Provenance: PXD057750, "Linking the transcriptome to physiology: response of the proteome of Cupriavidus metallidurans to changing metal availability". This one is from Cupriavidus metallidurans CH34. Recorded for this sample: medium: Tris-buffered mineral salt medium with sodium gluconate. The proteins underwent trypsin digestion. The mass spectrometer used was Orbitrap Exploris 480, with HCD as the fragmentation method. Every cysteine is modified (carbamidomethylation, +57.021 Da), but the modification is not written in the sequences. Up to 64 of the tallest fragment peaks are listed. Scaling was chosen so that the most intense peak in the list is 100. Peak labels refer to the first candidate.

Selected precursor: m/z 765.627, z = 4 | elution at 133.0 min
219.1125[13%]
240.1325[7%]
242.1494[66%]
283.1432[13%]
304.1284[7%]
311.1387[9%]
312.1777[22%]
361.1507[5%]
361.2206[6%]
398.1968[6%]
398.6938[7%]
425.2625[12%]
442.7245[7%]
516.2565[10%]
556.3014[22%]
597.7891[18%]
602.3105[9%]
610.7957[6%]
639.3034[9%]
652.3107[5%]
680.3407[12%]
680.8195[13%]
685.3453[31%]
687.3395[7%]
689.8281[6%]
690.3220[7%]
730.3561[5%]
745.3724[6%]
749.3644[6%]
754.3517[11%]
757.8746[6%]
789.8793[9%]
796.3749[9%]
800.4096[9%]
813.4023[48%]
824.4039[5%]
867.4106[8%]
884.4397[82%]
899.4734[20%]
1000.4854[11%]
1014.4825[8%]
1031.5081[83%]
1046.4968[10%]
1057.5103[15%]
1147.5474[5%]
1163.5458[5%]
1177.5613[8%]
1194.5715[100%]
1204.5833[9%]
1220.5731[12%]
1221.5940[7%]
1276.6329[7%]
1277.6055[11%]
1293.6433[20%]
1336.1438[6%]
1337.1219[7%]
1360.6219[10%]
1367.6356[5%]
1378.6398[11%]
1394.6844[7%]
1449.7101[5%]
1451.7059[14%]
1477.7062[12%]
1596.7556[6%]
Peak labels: 312.1777: y2 +HR, 425.2625: y3 +L, 556.3014: y4 +M, 685.3453: y5 +E, 813.4023: y6 +Q, 884.4397: y7 +A, 442.7245: y7++, 1031.5081: y8 +F, 516.2565: y8++, 1194.5715: y9 +Y, 597.7891: y9++, 1293.6433: y10 +V, 1394.6844: y11 +T, 1451.7059: y12 +G, 1336.1438: y24++, 242.1494: b3 +GLA, 796.3749: y6-NH3, 398.1968: y6-H2O++, 398.6938: y6-NH3++, 867.4106: y7-NH3, 1014.4825: y8-NH3, 1596.7556: y13-H2O, 824.4039: b17-H2O++, 219.1125: int(AF), 283.1432: int(YF-CO), 311.1387: int(YF)
Match: GLAFGGSLMRPEATGYGTVYFAQEMLHR
Est. probability: 90%
Elemental formula: C137H207N37O39S2
Bond coverage: 13 of 27
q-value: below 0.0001
Order taken from the database: G1-A3, G5-Y16, H27-R28